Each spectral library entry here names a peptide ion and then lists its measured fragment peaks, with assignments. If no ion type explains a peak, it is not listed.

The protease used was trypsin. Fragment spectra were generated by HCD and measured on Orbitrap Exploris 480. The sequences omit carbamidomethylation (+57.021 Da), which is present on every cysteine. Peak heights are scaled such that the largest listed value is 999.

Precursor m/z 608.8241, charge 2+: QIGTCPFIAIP
116.071 | 999 y1; 120.081 | 84 imm(F); 133.043 | 20 imm(C(cam))
157.134 | 39 IA-CO internal; 185.129 | 23 IA internal; 214.155 | 47 a2
217.134 | 94 PF-CO internal; 225.124 | 14 b2-NH3; 229.155 | 78 y2
242.150 | 31 b2; 245.129 | 52 PF internal; 301.097 | 16 GTC-H2O internal
319.107 | 16 GTC internal; 358.213 | 64 PFI internal; 382.209 | 39 b4-H2O
383.192 | 32 b4-NH3; 400.219 | 24 b4; 405.159 | 46 CPF internal
429.250 | 75 PFIA internal; 432.192 | 12 IGTC internal; 518.244 | 31 CPFI internal
542.240 | 82 b5-H2O; 543.223 | 69 b5-NH3; 560.250 | 208 b5
657.303 | 59 b6; 776.378 | 21 a7; 786.361 | 128 b7-H2O
787.348 | 83 b7-NH3; 804.371 | 326 b7; 889.461 | 13 a8
899.445 | 63 b8-H2O; 900.434 | 40 b8-NH3; 917.455 | 59 b8
960.498 | 21 a9; 970.482 | 110 b9-H2O; 988.492 | 82 b9
1083.556 | 13 b10-H2O
Posterior probability: 99%